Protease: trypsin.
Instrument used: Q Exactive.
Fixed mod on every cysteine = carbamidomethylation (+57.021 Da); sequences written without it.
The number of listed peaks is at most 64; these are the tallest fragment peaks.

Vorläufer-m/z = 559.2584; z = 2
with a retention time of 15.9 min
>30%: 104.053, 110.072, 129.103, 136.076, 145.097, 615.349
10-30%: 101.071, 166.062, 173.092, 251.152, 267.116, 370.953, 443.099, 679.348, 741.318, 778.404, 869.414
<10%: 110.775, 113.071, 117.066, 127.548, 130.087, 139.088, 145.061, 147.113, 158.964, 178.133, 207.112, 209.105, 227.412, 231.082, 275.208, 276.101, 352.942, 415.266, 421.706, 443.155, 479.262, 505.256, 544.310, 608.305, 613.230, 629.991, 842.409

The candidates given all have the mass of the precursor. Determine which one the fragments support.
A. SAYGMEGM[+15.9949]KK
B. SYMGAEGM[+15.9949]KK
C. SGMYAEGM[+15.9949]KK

The answer is C. b and y ions matched to peaks: 4 for A, 5 for B and 9 for C.

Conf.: 99%
Assignments: 147.113 y1 | 275.208 y2 | 479.262 y4 | 608.305 y5 | 679.348 y6 | 842.409 y7 | 421.706 y7 2+ | 145.061 b2 | 276.101 b3 | 129.103 y1-H2O | 130.087 y1-NH3 | 415.266 y4-CH4SO | 544.310 y5-CH4SO | 615.349 y6-CH4SO | 117.066 a2 | 104.053 immonium M | 136.076 immonium Y